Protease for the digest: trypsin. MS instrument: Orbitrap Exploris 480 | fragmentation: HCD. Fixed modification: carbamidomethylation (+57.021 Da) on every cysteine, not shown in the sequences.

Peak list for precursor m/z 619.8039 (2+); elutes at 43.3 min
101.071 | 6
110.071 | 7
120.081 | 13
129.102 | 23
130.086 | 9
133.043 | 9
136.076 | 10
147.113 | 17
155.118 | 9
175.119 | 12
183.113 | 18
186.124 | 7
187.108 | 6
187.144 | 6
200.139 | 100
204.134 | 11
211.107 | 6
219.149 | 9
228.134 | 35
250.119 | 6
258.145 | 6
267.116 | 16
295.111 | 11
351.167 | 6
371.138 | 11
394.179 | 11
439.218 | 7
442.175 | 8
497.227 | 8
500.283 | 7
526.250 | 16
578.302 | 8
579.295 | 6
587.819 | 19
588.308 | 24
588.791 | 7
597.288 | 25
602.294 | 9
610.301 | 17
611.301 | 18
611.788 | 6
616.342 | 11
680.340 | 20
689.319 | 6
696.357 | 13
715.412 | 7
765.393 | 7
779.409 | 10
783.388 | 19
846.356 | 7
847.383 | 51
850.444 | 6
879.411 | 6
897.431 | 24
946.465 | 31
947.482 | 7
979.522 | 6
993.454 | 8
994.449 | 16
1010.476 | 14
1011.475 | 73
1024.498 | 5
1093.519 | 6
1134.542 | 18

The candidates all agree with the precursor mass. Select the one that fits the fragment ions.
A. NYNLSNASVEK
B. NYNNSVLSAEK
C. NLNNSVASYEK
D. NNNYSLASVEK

C: NLNNSVASYEK.

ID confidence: almost certain, 99%
Peak labels: {"147.113": "y1", "439.218": "y3", "526.250": "y4", "597.288": "y5", "696.357": "y6", "783.388": "y7", "897.431": "y8", "1011.475": "y9", "228.134": "b2", "129.102": "y1-H2O", "130.086": "y1-NH3", "258.145": "y2-H2O", "993.454": "y9-H2O", "994.449": "y9-NH3", "211.107": "b2-NH3", "200.139": "a2", "187.108": "internal-SV", "136.076": "imm Y"}
Probably co-isolated: QVCAVGTTVM[+15.9949]R (2+), giving y1 175.119, y6 680.340, y7 779.409, y8 850.444, y9 1010.476